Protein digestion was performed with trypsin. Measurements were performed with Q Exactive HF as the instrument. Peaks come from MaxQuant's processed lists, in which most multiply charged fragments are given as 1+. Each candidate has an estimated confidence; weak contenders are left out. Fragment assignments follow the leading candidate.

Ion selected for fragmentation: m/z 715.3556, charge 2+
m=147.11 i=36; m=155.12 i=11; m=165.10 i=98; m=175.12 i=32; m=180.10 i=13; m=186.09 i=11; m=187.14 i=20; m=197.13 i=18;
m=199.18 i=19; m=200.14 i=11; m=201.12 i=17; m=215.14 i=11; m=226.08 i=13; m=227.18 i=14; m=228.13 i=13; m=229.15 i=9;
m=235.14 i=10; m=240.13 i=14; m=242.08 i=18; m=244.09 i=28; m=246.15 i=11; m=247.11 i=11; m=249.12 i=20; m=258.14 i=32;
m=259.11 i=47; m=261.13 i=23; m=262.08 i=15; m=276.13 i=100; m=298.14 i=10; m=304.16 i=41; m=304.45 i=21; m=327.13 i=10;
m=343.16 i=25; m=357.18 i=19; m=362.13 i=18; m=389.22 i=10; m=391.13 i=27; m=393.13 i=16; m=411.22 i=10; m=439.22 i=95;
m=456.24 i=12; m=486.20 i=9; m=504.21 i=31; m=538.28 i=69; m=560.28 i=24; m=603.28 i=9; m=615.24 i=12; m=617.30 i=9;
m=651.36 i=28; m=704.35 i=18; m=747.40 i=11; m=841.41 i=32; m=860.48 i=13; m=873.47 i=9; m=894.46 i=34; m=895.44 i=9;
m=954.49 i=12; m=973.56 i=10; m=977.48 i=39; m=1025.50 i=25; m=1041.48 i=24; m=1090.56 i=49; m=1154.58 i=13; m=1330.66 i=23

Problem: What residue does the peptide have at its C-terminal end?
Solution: It is lysine (K).

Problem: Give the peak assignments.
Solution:
147.11 y1 +K
439.22 y3 +YE
538.28 y4 +V
651.36 y5 +I
894.46 y7 +NE
1041.48 y8 +M(+15.99)
276.13 b2 +FQ
389.22 b3 +I
1154.58 b9
258.14 y2-H2O
977.48 y8-CH4SO
259.11 b2-NH3
357.18 int(NEI)
391.13 int(M(+15.99)NE)
456.24 int(NEIV)
504.21 int(IM(+15.99)NE)

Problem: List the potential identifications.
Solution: FQIM(+15.99)NEIVYEK (prob. 99%)

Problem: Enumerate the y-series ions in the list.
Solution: y1, y3, y4, y5, y7 and y8.